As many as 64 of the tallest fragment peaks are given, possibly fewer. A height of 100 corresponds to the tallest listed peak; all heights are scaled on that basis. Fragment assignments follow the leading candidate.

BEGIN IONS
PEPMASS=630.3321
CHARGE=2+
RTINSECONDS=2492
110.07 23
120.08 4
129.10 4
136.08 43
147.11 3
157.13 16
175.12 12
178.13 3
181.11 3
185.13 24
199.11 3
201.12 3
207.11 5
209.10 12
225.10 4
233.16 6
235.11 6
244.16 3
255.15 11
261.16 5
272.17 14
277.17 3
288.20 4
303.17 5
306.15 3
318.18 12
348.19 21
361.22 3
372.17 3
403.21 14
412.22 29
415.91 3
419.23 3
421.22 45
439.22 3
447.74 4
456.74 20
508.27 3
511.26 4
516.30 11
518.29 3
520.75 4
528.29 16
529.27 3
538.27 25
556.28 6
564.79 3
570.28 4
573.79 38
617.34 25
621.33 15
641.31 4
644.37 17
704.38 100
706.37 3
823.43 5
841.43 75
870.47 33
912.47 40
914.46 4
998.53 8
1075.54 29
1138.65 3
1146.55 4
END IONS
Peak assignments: y(6) (704.38), y(7) (841.43), y(7)(2+) (421.22), imm Y (136.08), y(8) (912.47), y(10)(2+) (573.79), y(7)-H2O(2+) (412.22), y(9) (1075.54), y(5) (617.34), y(9)(2+) (538.27), b(2) (185.13), imm H (110.07), b(3) (348.19), y(8)(2+) (456.74), a(5) (528.29), a(2) (157.13), p-H2O(2+) (621.33), y(3) (403.21), y(2) (272.17), y(1) (175.12), int. AH (209.10), y(2)-NH3 (255.15), y(4) (516.30), b(5) (556.28), int. AY (235.11), y(7)-H2O (823.43), int. AY-CO (207.11), int. HS (225.10), y(8)-H2O(2+) (447.74), b(4) (419.23), y(9)-H2O(2+) (529.27), int. AH-CO (181.11), int. AYA (306.15)
First choice: IAYAHSTIMPR (prob. 99%)
Monoisotopic mass: 1258.6492 Da; Error: +0.3 ppm; Matched intensity: 81%; Cleavages seen: 10 of 10; Protein match: DNA replication licensing factor MCM4 (MCM4, P33991); Residues: 691-701; Protein's organism: Homo sapiens

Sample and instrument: Material from Homo sapiens was analysed. Fragment ions were generated by HCD.